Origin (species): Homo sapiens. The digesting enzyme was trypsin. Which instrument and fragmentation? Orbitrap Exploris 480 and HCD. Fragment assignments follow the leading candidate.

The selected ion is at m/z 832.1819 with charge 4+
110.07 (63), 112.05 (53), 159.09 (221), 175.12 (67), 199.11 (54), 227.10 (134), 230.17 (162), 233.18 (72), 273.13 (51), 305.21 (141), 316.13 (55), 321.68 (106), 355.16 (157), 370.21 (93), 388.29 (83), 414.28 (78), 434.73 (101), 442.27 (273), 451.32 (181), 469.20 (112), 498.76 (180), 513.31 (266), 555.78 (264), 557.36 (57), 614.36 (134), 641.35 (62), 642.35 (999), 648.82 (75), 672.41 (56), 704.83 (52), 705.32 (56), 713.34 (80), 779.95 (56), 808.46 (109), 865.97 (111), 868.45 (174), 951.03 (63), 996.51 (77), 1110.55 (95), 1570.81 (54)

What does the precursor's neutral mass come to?
Taking the proton mass 1.00728 off the m/z and then multiplying by 4 gives 3324.698 Da.

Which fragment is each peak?
y1 +K[TMTpro] = 451.32, y4^2 +TEK[TMTpro] = 557.36, y6^2 +TE = 672.41, y8^2 +SQ = 779.95, y9^2 +G = 808.46, y10^2 +D = 865.97, y12^2 +AV = 951.03, b1 +[TMTpro]-H = 442.27, b2 +A = 513.31, b3 +E = 642.35, b3^2 = 321.68, b4^2 +P = 370.21, b5 +E = 868.45, b5^2 = 434.73, b6 +Q = 996.51, b6^2 = 498.76, b7 +N = 1110.55, b7^2 = 555.78, b8^2 +W = 648.82, b9^2 +E = 713.34, b9-NH3^2 = 704.83, a1 = 414.28, a3 = 614.36, int EP-CO = 199.11, int EP = 227.10, int WE = 316.13, int PEQ = 355.16, int PEQN = 469.20, imm H = 110.07, imm W = 159.09, whole tag = 305.21, b9-NH3^2 13C = 705.32

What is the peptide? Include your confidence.
[TMTpro]-HAEPEQNWEAVDGSQTETEK[TMTpro]K[TMTpro], probability 99%

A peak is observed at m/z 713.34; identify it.
The signal at m/z 713.34 is annotated b9^2: the first 9 residues (HAEPEQNWE), charge 2+.

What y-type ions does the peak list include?
y1, y4, y6, y8, y9, y10 and y12.